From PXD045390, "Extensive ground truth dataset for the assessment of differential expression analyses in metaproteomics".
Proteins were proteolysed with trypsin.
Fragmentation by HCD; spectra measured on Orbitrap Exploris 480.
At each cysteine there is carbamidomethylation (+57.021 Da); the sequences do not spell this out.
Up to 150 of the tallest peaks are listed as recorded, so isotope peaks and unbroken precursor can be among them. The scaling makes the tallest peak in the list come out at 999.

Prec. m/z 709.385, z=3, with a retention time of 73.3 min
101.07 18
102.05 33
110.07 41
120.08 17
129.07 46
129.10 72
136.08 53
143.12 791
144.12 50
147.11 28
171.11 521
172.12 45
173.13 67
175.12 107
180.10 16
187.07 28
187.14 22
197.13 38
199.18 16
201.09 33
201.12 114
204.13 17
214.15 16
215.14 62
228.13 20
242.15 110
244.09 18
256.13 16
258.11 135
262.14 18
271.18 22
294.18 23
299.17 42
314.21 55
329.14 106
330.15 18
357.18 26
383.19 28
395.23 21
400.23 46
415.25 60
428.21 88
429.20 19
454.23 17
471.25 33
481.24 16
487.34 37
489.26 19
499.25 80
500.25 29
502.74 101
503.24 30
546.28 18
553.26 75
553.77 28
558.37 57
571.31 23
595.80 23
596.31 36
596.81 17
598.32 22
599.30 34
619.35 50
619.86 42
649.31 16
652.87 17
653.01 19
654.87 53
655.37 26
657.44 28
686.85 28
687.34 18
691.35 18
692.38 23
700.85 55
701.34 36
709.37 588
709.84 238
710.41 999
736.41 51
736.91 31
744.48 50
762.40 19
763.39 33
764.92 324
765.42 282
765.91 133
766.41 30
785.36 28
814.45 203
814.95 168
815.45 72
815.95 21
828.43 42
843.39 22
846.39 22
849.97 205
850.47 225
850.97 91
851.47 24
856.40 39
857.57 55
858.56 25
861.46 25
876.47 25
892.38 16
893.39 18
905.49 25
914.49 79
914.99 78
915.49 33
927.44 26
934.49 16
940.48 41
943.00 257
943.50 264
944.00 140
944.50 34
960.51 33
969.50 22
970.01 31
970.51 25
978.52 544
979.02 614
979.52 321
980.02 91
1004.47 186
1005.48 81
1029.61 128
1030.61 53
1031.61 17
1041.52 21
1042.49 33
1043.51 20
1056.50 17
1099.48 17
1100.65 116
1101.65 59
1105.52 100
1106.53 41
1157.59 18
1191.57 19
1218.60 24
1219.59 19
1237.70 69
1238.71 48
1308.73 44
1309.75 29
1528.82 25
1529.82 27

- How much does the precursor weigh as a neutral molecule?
  2125.133 Da, i.e. (m/z − 1.00728) × 3.

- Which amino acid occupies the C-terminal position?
  R (arginine).

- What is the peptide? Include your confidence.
  AVAGEAVGYAHAGDLSVAALKR - high, 99%

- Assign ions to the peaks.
  m/z 175.12: y1
m/z 487.34: y4
m/z 558.37: y5
m/z 657.44: y6
m/z 744.48: y7
m/z 857.57: y8
m/z 1029.61: y10
m/z 1100.65: y11
m/z 1237.70: y12
m/z 619.35: y12^2+
m/z 1308.73: y13
m/z 654.87: y13^2+
m/z 736.41: y14^2+
m/z 1528.82: y15
m/z 764.92: y15^2+
m/z 814.45: y16^2+
m/z 849.97: y17^2+
m/z 914.49: y18^2+
m/z 943.00: y19^2+
m/z 978.52: y20^2+
m/z 171.11: b2
m/z 242.15: b3
m/z 299.17: b4
m/z 428.21: b5
m/z 499.25: b6
m/z 598.32: b7
m/z 271.18: y5-NH3^2+
m/z 905.49: y18-H2O^2+
m/z 934.49: y19-NH3^2+
m/z 969.50: y20-H2O^2+
m/z 970.01: y20-NH3^2+
m/z 481.24: b6-H2O
m/z 143.12: a2
m/z 214.15: a3
m/z 101.07: internal-AG-CO
m/z 129.07: internal-AG
m/z 187.07: internal-GE
m/z 201.09: internal-EA
m/z 228.13: internal-VAG
m/z 244.09: internal-AGD
m/z 258.11: internal-AGE
m/z 329.14: internal-AGEA
m/z 357.18: internal-VAGE
m/z 102.05: imm E
m/z 110.07: imm H
m/z 136.08: imm Y
m/z 144.12: a2 isotope
m/z 172.12: b2 isotope
m/z 330.15: internal-AGEA isotope
m/z 619.86: y12^2+ isotope
m/z 736.91: y14^2+ isotope
m/z 765.42: y15^2+ isotope
m/z 765.91: y15^2+ 2nd isotope
m/z 766.41: y15^2+ 3rd isotope
m/z 814.95: y16^2+ isotope
m/z 815.45: y16^2+ 2nd isotope
m/z 815.95: y16^2+ 3rd isotope
m/z 850.47: y17^2+ isotope
m/z 850.97: y17^2+ 2nd isotope
m/z 851.47: y17^2+ 3rd isotope
m/z 943.50: y19^2+ isotope
m/z 944.00: y19^2+ 2nd isotope
m/z 944.50: y19^2+ 3rd isotope
m/z 970.51: y20-NH3^2+ isotope
m/z 979.02: y20^2+ isotope
m/z 979.52: y20^2+ 2nd isotope
m/z 980.02: y20^2+ 3rd isotope
m/z 1030.61: y10 isotope
m/z 1031.61: y10 2nd isotope
m/z 1238.71: y12 isotope
m/z 1529.82: y15 isotope
Looks chimeric with: SLITPEM[+15.9949]QAAVDK, charge 2, m/z 709.86; its peaks: y1 147.11, b2 201.12, y2 262.14, b3 314.21, b4 415.25, y9 1004.47, y10 1105.52, b11 1157.59, y11 1218.60